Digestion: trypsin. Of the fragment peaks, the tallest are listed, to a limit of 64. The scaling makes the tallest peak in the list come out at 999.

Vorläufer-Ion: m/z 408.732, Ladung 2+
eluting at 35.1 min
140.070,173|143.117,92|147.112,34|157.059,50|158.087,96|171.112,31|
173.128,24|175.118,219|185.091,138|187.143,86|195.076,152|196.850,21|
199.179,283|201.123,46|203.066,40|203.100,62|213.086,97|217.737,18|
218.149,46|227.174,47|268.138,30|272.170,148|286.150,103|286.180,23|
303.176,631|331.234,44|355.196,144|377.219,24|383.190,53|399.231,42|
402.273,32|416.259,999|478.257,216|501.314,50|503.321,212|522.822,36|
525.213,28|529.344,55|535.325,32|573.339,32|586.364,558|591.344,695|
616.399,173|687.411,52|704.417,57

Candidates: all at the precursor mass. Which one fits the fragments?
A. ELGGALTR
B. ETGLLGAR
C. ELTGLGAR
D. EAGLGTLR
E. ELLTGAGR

Option B: ETGLLGAR. b and y ions with a match: 2 for A, 6 for B, 4 for C, 2 for D and 3 for E.

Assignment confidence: 0.99
Interpreted peaks: {"175.12": "y1", "303.18": "y3", "416.26": "y4", "529.34": "y5", "586.36": "y6", "687.41": "y7", "286.15": "y3-17", "399.23": "y4-17", "213.09": "b2-18", "383.19": "b4-18", "203.10": "a2", "143.12": "int GL-28", "171.11": "int GL", "199.18": "int LL-28", "227.17": "int LL"}